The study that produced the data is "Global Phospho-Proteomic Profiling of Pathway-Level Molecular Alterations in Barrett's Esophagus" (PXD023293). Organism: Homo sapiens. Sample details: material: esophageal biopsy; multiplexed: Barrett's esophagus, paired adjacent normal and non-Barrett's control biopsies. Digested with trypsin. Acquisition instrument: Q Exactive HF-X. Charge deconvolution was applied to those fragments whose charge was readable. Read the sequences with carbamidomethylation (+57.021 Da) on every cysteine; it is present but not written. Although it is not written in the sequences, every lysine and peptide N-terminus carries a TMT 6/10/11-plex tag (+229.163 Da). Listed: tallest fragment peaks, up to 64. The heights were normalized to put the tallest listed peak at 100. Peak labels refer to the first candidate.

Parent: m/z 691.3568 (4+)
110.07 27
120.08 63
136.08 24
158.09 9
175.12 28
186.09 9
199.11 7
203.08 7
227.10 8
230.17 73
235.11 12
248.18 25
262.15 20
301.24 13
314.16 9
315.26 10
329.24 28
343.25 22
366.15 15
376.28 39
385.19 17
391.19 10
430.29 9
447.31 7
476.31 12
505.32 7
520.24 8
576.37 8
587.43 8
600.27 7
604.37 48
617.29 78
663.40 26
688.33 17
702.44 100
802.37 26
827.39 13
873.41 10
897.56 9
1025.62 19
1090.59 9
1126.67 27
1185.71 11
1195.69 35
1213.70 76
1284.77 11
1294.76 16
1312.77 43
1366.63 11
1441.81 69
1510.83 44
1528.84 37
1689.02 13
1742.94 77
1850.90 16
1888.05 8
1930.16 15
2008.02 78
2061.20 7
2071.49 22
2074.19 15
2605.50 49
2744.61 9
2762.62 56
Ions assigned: 175.12 -> y1 +R; 262.15 -> y2 +S; 391.19 -> y3 +E; 520.24 -> y4 +E; 617.29 -> y5 +P; 688.33 -> y6 +A; 802.37 -> y7 +N; 873.41 -> y8 +A; 587.43 -> b1 +K; 897.56 -> b3 +FY; 1025.62 -> b4 +Q; 1126.67 -> b5 +T; 1213.70 -> b6 +S; 1312.77 -> b7 +V; 1441.81 -> b8 +E; 1528.84 -> b9 +S; 1742.94 -> b11 +VD; 158.09 -> y1-NH3; 600.27 -> y5-NH3; 1195.69 -> b6-H2O; 1294.76 -> b7-H2O; 1510.83 -> b9-H2O; 1185.71 -> a6; 1284.77 -> a7; 186.09 -> internal-AN; 199.11 -> internal-PE-CO; 227.10 -> internal-PE; 120.08 -> immonium F; 136.08 -> immonium Y; 230.17 -> whole tag
Best hit: KFYQTSVESVDFANAPEESR
Posterior probability: 0.99
Modified residues: only the fixed ones; Mass error: +0.6 ppm; Matched intensity: 54%; Cleavages seen: 17 of 19; Protein's organism: Homo sapiens; Precursor neutral mass: 2761.398 Da; Order not fixed by the main ion series: F2-Y3, V10-D11